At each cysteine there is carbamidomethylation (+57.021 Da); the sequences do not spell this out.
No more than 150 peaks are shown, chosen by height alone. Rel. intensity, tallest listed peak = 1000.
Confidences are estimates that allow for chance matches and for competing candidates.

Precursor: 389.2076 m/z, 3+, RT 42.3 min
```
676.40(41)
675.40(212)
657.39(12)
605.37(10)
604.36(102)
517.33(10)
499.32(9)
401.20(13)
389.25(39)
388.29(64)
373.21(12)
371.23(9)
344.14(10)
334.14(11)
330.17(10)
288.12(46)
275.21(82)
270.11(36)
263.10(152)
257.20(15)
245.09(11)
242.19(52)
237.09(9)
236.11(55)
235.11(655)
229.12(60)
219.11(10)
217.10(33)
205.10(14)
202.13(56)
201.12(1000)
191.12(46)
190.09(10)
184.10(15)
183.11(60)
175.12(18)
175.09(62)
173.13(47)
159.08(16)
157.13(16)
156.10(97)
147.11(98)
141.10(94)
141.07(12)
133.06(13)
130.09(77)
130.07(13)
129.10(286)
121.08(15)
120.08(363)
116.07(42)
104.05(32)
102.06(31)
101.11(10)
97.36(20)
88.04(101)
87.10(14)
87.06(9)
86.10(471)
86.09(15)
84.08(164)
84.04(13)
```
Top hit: DIDFASELKK
Certainty: 99%
Monoisotopic mass: 1164.6027 Da
Precursor error: -1.4 ppm
Intensity explained: 85%
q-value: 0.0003
Protein: Flagellar basal body rod protein FlgB (flgB, P0ABW9)
Location: 42-51
Protein's organism: Escherichia coli
Precursor neutral mass: 1164.601 Da
Residues the ladder does not order: D1-I2, E7-L8
Identified fragments:
m/z 84.04: E-H2O immonium
m/z 84.08: K-NH3 immonium
m/z 86.10: L/I immonium
m/z 87.10: L/I immonium 13C
m/z 88.04: a1
m/z 101.11: K immonium
m/z 102.06: E immonium
m/z 120.08: F immonium
m/z 121.08: F immonium 13C
m/z 129.10: y1-H2O
m/z 130.09: y1-NH3
m/z 141.07: int(AS-H2O)
m/z 147.11: y1
m/z 159.08: int(AS)
m/z 191.12: int(FA-CO)
m/z 201.12: a2
m/z 202.13: a2 13C
m/z 219.11: int(FA)
m/z 229.12: b2
m/z 235.11: int(DF-CO)
m/z 236.11: int(DF-CO) 13C
m/z 242.19: int(LK)
m/z 257.20: y2-H2O
m/z 263.10: int(DF)
m/z 270.11: int(ASE-H2O)
m/z 275.21: y2
m/z 288.12: int(ASE)
m/z 330.17: int(SEL)
m/z 334.14: int(DFA)
m/z 344.14: b3
m/z 401.20: int(ASEL)
m/z 499.32: y4-H2O
m/z 517.33: y4
m/z 604.36: y5
m/z 605.37: y5 13C
m/z 657.39: y6-H2O
m/z 675.40: y6
m/z 676.40: y6 13C

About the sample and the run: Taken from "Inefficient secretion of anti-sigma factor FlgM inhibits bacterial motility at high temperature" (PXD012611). Source organism: Escherichia coli. Experimental condition: run type: fraction series; material: cells; pool: peptides of all growth temperatures (37°C and 42°C); extract: high pH reversed-phase peptide fraction. Digestion of the proteins employed trypsin. Source instrument: Q Exactive.